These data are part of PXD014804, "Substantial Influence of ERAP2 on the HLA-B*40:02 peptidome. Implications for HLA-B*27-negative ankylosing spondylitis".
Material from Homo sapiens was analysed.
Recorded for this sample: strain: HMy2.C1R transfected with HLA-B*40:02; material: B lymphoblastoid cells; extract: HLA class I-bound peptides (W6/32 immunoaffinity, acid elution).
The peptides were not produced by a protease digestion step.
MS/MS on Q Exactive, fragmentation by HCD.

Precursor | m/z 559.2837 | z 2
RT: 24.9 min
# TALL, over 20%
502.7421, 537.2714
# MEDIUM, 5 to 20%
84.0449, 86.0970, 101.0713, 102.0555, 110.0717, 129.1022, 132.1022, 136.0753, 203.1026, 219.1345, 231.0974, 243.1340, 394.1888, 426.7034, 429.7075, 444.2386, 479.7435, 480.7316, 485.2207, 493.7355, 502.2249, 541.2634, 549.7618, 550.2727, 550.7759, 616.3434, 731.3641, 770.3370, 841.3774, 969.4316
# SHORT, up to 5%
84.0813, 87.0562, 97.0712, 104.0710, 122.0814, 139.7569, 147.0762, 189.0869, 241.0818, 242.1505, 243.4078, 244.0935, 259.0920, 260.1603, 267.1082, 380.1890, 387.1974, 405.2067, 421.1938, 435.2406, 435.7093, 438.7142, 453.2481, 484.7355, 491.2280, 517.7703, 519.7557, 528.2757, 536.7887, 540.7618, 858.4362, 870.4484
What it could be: {"TERDREAQL": "high, 99%"}
Calculated mass: 1116.5523 Da; Mass error: +0.4 ppm; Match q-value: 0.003; Protein match: Solute carrier family 12 member 6 (SLC12A6, Q9UHW9); Location: 1009-1017; Precursor neutral mass: 1116.553 Da
Annotation: 132.1022: y1, 260.1603: y2, 616.3434: y5, 731.3641: y6, 444.2386: y7++, 231.0974: b2, 387.1974: b3, 502.2249: b4, 394.1888: b6++, 429.7075: b7++, 493.7355: b8++, 242.1505: y2-H2O, 243.1340: y2-NH3, 870.4484: y7-NH3, 770.3370: b6-NH3, 841.3774: b7-NH3, 421.1938: b7-NH3++, 969.4316: b8-NH3, 484.7355: b8-H2O++, 485.2207: b8-NH3++, 203.1026: a2, 550.2727: parent-H2O++, 550.7759: parent-NH3++, 84.0449: imm(E-H2O), 86.0970: imm(L/I), 101.0713: imm(Q), 102.0555: imm(E)